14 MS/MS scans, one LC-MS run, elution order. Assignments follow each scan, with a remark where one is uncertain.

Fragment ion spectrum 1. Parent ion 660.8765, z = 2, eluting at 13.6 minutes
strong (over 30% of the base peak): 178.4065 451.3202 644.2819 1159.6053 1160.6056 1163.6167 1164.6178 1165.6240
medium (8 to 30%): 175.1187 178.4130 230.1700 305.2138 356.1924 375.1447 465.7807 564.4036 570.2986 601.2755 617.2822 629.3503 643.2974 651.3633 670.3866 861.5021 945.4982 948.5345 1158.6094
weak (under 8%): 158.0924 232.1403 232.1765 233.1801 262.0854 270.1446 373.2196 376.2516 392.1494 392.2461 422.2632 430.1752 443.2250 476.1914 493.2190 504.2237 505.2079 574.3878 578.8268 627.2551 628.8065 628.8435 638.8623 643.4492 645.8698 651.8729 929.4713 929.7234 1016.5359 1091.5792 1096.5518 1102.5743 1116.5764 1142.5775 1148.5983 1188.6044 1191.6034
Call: (tmtpro)-ASSTPLSPTR
Confidence in the match: moderate
Marked peaks:
y1-17: 158.0924
y1: 175.1187
whole tag: 305.2138
y3-17: 356.1924
y3: 373.2196
b1: 376.2516
y4-17: 443.2250
b4: 651.3633
precursor-18^2: 651.8729
y6: 670.3866
b6: 861.5021
y9: 945.4982
b7: 948.5345

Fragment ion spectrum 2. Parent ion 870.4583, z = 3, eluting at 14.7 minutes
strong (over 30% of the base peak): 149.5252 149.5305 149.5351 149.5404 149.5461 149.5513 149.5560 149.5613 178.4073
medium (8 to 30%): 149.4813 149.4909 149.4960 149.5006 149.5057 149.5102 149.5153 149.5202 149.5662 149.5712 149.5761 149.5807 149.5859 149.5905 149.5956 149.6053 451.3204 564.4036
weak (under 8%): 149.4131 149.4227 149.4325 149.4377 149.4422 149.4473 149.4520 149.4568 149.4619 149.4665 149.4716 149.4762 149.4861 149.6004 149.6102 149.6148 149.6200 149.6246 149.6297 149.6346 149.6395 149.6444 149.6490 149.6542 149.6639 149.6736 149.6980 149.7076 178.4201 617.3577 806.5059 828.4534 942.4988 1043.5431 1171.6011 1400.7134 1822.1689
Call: (tmtpro)-PTGGPGGGGTQTQQQM(ox)NQLK(tmtpro)
Confidence in the match: strong
Matched intensity: 7%
Residues whose order the peaks leave open: P1-G4, P5-G7, T12-Q13, Q14-M16, N17-Q18
Marked peaks:
y1: 451.3204
y2: 564.4036
b4: 617.3577
y4: 806.5059
b7: 828.4534
b9: 942.4988
b10: 1043.5431
b11: 1171.6011
b13: 1400.7134

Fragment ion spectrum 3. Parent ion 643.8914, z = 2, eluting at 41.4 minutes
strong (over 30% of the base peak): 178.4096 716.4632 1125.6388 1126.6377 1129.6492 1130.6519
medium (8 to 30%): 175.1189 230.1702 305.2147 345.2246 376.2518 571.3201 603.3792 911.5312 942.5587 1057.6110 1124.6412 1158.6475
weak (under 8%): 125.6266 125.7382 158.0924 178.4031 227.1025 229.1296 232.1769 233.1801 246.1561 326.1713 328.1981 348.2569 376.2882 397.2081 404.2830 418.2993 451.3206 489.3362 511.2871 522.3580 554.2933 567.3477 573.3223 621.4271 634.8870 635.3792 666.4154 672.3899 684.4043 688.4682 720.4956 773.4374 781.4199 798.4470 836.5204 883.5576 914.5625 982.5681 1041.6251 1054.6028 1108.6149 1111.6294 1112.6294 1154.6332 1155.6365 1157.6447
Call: (tmtpro)-ALNLPEVAR
Confidence in the match: very strong
Matched intensity: 31%
Residues whose order the peaks leave open: P5-E6
Marked peaks:
y1-17: 158.0924
y1: 175.1189
y2-17: 229.1296
y2: 246.1561
whole tag: 305.2147
int. PEV: 326.1713
y3-17: 328.1981
y3: 345.2246
a1: 348.2569
b1: 376.2518
int. PEVA: 397.2081
b2: 489.3362
y5-17: 554.2933
y5: 571.3201
b3: 603.3792
precursor-18^2: 634.8870
precursor-17^2: 635.3792
y6: 684.4043
a4: 688.4682
b4: 716.4632
y7-17: 781.4199
y7: 798.4470
y8: 911.5312
a6: 914.5625
b6: 942.5587
b7: 1041.6251

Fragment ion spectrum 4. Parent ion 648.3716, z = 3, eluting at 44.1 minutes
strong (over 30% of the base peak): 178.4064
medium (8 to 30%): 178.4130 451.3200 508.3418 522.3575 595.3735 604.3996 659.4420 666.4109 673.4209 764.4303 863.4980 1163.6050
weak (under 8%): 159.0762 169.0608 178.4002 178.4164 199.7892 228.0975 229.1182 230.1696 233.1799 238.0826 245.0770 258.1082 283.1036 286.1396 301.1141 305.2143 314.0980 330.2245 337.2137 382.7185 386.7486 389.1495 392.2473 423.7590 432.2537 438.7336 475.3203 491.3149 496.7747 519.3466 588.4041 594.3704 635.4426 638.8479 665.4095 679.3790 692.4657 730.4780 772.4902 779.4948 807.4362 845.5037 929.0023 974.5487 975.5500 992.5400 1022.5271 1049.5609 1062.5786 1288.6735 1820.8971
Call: (tmtpro)-SVIC(cam)VEGNIASGK(tmtpro) with an M+1 precursor
Confidence in the match: very strong
Matched intensity: 38%
Residues whose order the peaks leave open: none
Marked peaks:
int. EGN-18: 283.1036
int. VEG: 286.1396
int. EGN: 301.1141
whole tag: 305.2143
int. C(cam)VE: 389.1495
b1: 392.2473
y1: 451.3200
b2: 491.3149
y2: 508.3418
y3: 595.3735
b3: 604.3996
y4: 666.4109
b4: 764.4303
y5: 779.4948
b5: 863.4980
b6: 992.5400
b7: 1049.5609
y8-17: 1062.5786
b8: 1163.6050

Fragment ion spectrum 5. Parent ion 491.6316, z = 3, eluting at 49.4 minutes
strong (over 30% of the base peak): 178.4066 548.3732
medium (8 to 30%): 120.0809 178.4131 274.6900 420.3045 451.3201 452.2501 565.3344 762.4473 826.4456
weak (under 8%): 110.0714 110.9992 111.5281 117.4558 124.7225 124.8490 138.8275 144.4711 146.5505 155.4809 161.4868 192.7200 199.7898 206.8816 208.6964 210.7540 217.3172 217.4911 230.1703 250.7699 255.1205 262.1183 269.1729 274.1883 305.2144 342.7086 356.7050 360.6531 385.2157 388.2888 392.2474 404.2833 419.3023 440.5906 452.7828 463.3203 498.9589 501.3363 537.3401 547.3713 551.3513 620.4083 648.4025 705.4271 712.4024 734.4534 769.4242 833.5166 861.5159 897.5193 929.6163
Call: (tmtpro)-M(ox)LFGGVPK(tmtpro)
Confidence in the match: very strong
Matched intensity: 53%
Residues whose order the peaks leave open: none
Marked peaks:
imm. F: 120.0809
int. FGG: 262.1183
y2^2: 274.6900
whole tag: 305.2144
y1: 451.3201
b1: 452.2501
b2-64: 501.3363
a2: 537.3401
y2: 548.3732
b2: 565.3344
b3-64: 648.4025
b4-64: 705.4271
b3: 712.4024
b5-64: 762.4473
b4: 769.4242
b5: 826.4456
b6-64: 861.5159

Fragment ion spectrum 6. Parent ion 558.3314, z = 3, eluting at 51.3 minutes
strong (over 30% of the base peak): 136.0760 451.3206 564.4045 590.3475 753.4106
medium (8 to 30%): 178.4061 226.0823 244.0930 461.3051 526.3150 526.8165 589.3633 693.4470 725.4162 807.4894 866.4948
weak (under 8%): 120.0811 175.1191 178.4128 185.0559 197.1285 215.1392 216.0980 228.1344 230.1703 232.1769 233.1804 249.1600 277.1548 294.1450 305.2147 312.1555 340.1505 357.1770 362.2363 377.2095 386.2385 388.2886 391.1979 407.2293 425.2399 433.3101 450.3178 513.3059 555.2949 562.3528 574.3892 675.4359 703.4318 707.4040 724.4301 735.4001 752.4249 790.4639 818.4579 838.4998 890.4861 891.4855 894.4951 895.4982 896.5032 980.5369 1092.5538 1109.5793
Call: (tmtpro)-GVQ(deam)YLNEIK(tmtpro)
Confidence in the match: very strong
Matched intensity: 79%
Residues whose order the peaks leave open: none
Marked peaks:
imm. Y: 136.0760
int. NE-28: 216.0980
int. NE-18: 226.0823
int. LN: 228.1344
int. NE: 244.0930
int. YL-28: 249.1600
int. YL: 277.1548
whole tag: 305.2147
int. LNE: 357.1770
b1: 362.2363
int. YLN: 391.1979
a2: 433.3101
y1: 451.3206
b2: 461.3051
a3: 562.3528
y2: 564.4045
b3: 590.3475
y3-18: 675.4359
y3: 693.4470
a4: 725.4162
b4-18: 735.4001
b4: 753.4106
y4-17: 790.4639
y4: 807.4894
a5: 838.4998
b5: 866.4948
b6: 980.5369
b7-17: 1092.5538
b7: 1109.5793

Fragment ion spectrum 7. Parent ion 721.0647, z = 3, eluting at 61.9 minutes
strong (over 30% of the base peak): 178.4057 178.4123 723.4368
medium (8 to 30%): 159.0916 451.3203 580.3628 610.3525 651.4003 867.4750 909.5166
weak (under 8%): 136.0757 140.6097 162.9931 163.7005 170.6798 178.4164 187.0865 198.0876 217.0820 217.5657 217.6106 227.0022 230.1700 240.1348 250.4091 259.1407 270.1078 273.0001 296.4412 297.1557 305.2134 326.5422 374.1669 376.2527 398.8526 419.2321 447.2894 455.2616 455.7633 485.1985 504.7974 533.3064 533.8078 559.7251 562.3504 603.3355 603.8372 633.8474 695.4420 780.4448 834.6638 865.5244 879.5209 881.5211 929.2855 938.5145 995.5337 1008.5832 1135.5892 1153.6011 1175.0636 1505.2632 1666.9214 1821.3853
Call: (tmtpro)-AAYLWVGTGASEAEK(tmtpro)
Confidence in the match: very strong
Matched intensity: 48%
Residues whose order the peaks leave open: G7-T8
Marked peaks:
imm. Y: 136.0757
imm. W: 159.0916
int. SE: 217.0820
whole tag: 305.2134
b1: 376.2527
b2: 447.2894
y1: 451.3203
y2-18: 562.3504
y2: 580.3628
b3: 610.3525
y3: 651.4003
a4: 695.4420
b4: 723.4368
y4: 780.4448
y5: 867.4750
a5: 881.5211
b5: 909.5166
y6: 938.5145
y7: 995.5337
b6: 1008.5832
y9-18: 1135.5892
y9: 1153.6011

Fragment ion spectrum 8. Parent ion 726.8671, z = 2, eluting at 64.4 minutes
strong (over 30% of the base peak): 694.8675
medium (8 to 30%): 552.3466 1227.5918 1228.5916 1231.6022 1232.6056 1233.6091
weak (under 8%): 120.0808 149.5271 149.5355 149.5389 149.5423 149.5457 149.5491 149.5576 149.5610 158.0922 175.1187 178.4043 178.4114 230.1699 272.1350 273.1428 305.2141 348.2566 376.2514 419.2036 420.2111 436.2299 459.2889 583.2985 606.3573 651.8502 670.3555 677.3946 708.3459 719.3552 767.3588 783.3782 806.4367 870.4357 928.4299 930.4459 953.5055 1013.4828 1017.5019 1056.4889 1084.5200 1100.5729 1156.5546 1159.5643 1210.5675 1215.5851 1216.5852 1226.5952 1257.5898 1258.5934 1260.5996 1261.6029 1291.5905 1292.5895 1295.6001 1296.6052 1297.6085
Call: (tmtpro)-AM(ox)FAEFFGGR
Confidence in the match: strong
Matched intensity: 44%
Residues whose order the peaks leave open: A4-E5, F7-G9
Marked peaks:
imm. F: 120.0808
y1-17: 158.0922
y1: 175.1187
y3-17: 272.1350
whole tag: 305.2141
a1: 348.2566
b1: 376.2514
y4-17: 419.2036
y4: 436.2299
b2-64: 459.2889
y5: 583.2985
b3-64: 606.3573
b3: 670.3555
b4-64: 677.3946
precursor-64^2: 694.8675
y7: 783.3782
b5-64: 806.4367
b5: 870.4357
y8: 930.4459
b6-64: 953.5055
y9-64: 1013.4828
b6: 1017.5019
b7-64: 1100.5729
b9-18: 1260.5996
b9-18 13C: 1261.6029

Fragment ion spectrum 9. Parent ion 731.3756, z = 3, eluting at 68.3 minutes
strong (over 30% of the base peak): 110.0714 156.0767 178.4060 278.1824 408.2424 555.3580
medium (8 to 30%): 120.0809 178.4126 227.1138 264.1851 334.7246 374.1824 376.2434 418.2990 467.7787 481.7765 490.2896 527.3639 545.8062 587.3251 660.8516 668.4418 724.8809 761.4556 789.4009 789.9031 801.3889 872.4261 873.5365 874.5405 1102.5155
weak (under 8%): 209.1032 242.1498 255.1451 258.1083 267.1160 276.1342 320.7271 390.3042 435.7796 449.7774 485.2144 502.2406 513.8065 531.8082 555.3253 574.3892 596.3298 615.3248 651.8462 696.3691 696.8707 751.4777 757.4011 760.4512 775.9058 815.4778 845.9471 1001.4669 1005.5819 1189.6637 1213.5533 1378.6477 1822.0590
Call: (tmtpro)-LHIM(ox)FQTEAGELQFAH
Confidence in the match: very strong
Matched intensity: 70%
Residues whose order the peaks leave open: none
Marked peaks:
imm. H: 110.0714
imm. F: 120.0809
y1: 156.0767
y2-18: 209.1032
y2: 227.1138
int. LQ: 242.1498
int. EAG: 258.1083
int. FQ: 276.1342
b2^2: 278.1824
b3^2: 334.7246
y3: 374.1824
a1: 390.3042
b4^2: 408.2424
b1: 418.2990
b5^2: 481.7765
y4-17: 485.2144
y4: 502.2406
a2: 527.3639
b6^2: 545.8062
b2: 555.3580
b7-18^2: 587.3251
b7^2: 596.3298
y5: 615.3248
b8-18^2: 651.8462
b8^2: 660.8516
b3: 668.4418
b9^2: 696.3691
b9^2 13C: 696.8707
b10^2: 724.8809
b4-64: 751.4777
b11^2: 789.4009
b11^2 13C: 789.9031
y7: 801.3889
b4: 815.4778
b12^2: 845.9471
y8: 872.4261
y9: 1001.4669
y10: 1102.5155
y11-17: 1213.5533

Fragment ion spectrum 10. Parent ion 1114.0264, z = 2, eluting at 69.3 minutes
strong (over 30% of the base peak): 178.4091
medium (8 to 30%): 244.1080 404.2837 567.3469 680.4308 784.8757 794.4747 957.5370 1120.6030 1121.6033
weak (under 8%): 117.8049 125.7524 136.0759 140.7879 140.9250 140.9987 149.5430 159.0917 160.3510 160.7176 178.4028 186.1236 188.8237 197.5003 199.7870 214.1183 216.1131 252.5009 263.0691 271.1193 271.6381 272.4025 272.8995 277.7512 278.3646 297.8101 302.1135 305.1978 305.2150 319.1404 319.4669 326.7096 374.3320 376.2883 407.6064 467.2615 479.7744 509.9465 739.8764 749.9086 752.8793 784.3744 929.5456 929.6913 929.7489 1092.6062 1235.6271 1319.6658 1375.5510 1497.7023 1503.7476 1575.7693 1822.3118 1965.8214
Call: (tmtpro)-VYINYYDM(ox)NAANVGWN
Confidence in the match: very strong
Matched intensity: 36%
Residues whose order the peaks leave open: M8-G14, W15-N16
Marked peaks:
imm. Y: 136.0759
imm. W: 159.0917
y2-17: 302.1135
whole tag: 305.2150
y2: 319.1404
a1: 376.2883
b1: 404.2837
b2: 567.3469
b3: 680.4308
b4: 794.4747
a5: 929.5456
b5: 957.5370
a6: 1092.6062
b6: 1120.6030
b6 13C: 1121.6033
b7: 1235.6271
b10-64: 1503.7476

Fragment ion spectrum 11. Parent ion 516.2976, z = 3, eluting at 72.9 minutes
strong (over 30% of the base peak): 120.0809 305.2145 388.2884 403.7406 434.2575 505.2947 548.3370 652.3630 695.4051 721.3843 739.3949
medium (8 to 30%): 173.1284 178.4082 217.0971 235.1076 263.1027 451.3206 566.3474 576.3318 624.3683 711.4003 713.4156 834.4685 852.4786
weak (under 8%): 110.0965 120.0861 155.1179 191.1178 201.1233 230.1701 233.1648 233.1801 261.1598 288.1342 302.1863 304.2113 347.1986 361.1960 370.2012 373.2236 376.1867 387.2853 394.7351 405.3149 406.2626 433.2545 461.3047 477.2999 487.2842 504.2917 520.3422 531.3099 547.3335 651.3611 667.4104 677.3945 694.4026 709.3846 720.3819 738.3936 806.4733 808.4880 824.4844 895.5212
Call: (tmtpro)-EAFSLFD(-h2o)K(tmtpro)
Confidence in the match: strong
Matched intensity: 72%
Residues whose order the peaks leave open: none
Marked peaks:
imm. F: 120.0809
int. SL-28: 173.1284
int. SL: 201.1233
int. FS-18: 217.0971
int. LF-28: 233.1648
int. FS: 235.1076
int. LF: 261.1598
whole tag: 305.2145
a1: 406.2626
b1: 434.2575
y1: 451.3206
a2: 477.2999
b2-18: 487.2842
b2: 505.2947
y2-17: 531.3099
y2: 548.3370
a3: 624.3683
b3: 652.3630
y3-18: 677.3945
y3: 695.4051
a4: 711.4003
b4-18: 721.3843
b4: 739.3949
y4: 808.4880
a5: 824.4844
b5-18: 834.4685
b5: 852.4786
y5: 895.5212

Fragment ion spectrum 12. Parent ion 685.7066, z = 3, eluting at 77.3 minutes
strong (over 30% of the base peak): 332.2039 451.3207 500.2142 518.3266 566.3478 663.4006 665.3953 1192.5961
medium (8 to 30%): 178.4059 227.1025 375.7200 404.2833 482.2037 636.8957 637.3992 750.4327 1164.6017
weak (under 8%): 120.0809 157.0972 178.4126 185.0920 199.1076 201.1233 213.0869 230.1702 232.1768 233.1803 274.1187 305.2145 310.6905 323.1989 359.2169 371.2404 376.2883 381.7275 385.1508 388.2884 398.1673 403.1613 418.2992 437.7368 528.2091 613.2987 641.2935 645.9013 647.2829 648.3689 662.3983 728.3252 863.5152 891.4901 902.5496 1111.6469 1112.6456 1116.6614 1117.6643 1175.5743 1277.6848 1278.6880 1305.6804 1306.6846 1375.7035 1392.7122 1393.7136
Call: (tmtpro)-VNFPEN(-nh3)GFLSPDK(tmtpro)
Confidence in the match: moderate
Marked peaks:
imm. F: 120.0809
int. SP-28: 157.0972
int. SP: 185.0920
int. PE-28: 199.1076
int. LS: 201.1233
int. PD: 213.0869
int. PE: 227.1025
whole tag: 305.2145
y3-18^2: 323.1989
y3^2: 332.2039
y4^2: 375.7200
a1: 376.2883
b1: 404.2833
y1: 451.3207
b2: 518.3266
int. PEN(-nh3)GF: 528.2091
y2: 566.3478
a3: 637.3992
int. PEN(-nh3)GFL: 641.2935
b3-17: 648.3689
y3: 663.4006
b3: 665.3953
y4: 750.4327
y5: 863.5152
b5: 891.4901
a8: 1164.6017
b8-17: 1175.5743
b8: 1192.5961
a9: 1277.6848
a9 13C: 1278.6880
b9: 1305.6804
b9 13C: 1306.6846
b10: 1392.7122
b10 13C: 1393.7136

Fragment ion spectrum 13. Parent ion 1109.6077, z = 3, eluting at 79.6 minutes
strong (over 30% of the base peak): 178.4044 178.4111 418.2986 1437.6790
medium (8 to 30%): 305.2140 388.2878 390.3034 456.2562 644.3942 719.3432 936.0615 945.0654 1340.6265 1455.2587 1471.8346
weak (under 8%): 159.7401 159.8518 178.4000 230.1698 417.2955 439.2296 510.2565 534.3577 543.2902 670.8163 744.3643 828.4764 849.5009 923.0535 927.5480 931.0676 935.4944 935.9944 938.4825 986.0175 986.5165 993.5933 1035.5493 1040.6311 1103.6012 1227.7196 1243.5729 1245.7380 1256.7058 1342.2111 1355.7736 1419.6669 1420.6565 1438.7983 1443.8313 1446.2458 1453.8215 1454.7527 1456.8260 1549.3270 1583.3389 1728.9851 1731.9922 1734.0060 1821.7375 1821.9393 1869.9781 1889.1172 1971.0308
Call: (tmtpro)-LPEPSVLSEVTK(tmtpro)PPPC(cam)LENSSPPSR with an M+1 precursor
Confidence in the match: very strong
Matched intensity: 68%
Residues whose order the peaks leave open: P2-E3, P4-S5, S8-E9, P15-E18, N19-S20, P22-R25
Marked peaks:
whole tag: 305.2140
a1: 390.3034
b1: 418.2986
y4-17: 439.2296
y4: 456.2562
int. PEPSV: 510.2565
int. TK(tmtpro): 534.3577
y5: 543.2902
b3: 644.3942
y12^2: 670.8163
y13^2: 719.3432
y7: 744.3643
b5: 828.4764
b6: 927.5480
y14^2: 935.4944
y14^2 13C: 935.9944
b12-18^2: 936.0615
b12^2: 945.0654
y15^2: 986.0175
y15^2 13C: 986.5165
b13^2: 993.5933
y16^2: 1035.5493
b7: 1040.6311
precursor-17^3: 1103.6012
y11: 1243.5729
b9: 1256.7058
y12: 1340.6265
b10: 1355.7736
y13-18: 1419.6669
y13-17: 1420.6565
y13: 1437.6790
b11-18: 1438.7983
y24-17^2: 1446.2458
y24^2: 1454.7527
y24^2 13C: 1455.2587
b11: 1456.8260
y14: 1869.9781
b12: 1889.1172
y15: 1971.0308

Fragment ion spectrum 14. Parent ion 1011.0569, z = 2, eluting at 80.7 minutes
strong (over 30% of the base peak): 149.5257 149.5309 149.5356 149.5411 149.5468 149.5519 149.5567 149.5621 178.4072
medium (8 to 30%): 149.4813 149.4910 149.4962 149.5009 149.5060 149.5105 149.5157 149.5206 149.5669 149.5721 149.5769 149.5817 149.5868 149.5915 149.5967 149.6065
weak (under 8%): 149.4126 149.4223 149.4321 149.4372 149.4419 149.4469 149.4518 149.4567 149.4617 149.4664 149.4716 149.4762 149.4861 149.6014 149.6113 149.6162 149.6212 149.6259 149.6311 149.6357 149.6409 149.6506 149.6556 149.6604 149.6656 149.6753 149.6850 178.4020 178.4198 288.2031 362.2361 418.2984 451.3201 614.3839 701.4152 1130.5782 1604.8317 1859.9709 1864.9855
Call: (tmtpro)-GPLEWQDYIYK(tmtpro) with an M+1 precursor
Confidence in the match: weak
Marked peaks:
b1: 362.2361
y1: 451.3201
y2: 614.3839
b4: 701.4152
b7: 1130.5782

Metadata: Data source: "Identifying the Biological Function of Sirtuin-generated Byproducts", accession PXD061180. Sample from Homo sapiens. The study asks whether O-acetyl-ADP-ribose, a byproduct of sirtuin deacetylation, and related metabolites bind proteins. HCT116 cell lysates were treated with water or each metabolite, heated over a temperature gradient, and the soluble proteome was quantified in one TMTpro multiplex using a proteome integral solubility (PISA) assay. The runs are basic reversed-phase fractions of that single multiplex. Conditions of this sample: strain: HCT116; material: cell lysate; extract: soluble fraction after 48-58 °C heat gradient; multiplexed treatments: water control, O-acetyl-ADP-ribose, ADP-ribose, nicotinamide, NAD, AMP (1 mM each). Enzyme: trypsin. Note that the data were acquired on Orbitrap Fusion Lumos with HCD fragmentation.